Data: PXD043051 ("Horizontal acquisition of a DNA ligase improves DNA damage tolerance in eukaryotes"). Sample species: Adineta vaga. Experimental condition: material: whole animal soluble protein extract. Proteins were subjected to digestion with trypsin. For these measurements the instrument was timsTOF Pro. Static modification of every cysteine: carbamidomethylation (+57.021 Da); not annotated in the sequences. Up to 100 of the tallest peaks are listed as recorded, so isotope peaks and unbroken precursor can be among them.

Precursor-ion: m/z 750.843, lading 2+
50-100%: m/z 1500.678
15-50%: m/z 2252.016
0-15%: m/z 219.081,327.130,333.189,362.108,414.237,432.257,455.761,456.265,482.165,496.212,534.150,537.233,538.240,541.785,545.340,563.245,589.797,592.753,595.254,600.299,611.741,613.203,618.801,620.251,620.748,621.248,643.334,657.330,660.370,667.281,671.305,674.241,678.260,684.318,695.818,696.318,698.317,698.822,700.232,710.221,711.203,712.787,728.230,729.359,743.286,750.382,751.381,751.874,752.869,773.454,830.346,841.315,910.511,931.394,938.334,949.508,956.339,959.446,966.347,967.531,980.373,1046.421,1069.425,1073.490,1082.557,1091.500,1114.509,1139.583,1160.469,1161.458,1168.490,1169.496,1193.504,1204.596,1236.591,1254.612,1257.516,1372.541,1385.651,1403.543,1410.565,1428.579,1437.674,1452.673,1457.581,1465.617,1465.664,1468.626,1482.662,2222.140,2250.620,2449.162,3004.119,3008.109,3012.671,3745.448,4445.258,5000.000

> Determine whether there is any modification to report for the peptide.
Nope.

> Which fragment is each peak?
333.189 [y3] | 432.257 [y4] | 545.340 [y5] | 660.370 [y6] | 773.454 [y7] | 910.511 [y8] | 455.761 [y8^2] | 967.531 [y9] | 1082.557 [y10] | 541.785 [y10^2] | 1139.583 [y11] | 1254.612 [y12] | 1385.651 [y13] | 534.150 [b5] | 728.230 [b7] | 841.315 [b8] | 956.339 [b9] | 1069.425 [b10] | 1168.490 [b11] | 1236.591 [y12-H2O] | 618.801 [y12-H2O^2] | 684.318 [y13-H2O^2] | 710.221 [b7-H2O] | 938.334 [b9-H2O] | 219.081 [a2] | 700.232 [a7] | 1500.678 [prec] | 456.265 [y8^2 iso1] | 1169.496 [b11 iso1]

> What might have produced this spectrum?
1) DMDGDGHLDIVTGR - 99%

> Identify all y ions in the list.
y3, y4, y5, y6, y7, y8, y9, y10, y11, y12 and y13.

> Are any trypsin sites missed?
No missed cleavages.

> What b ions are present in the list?
b5, b7, b8, b9, b10 and b11.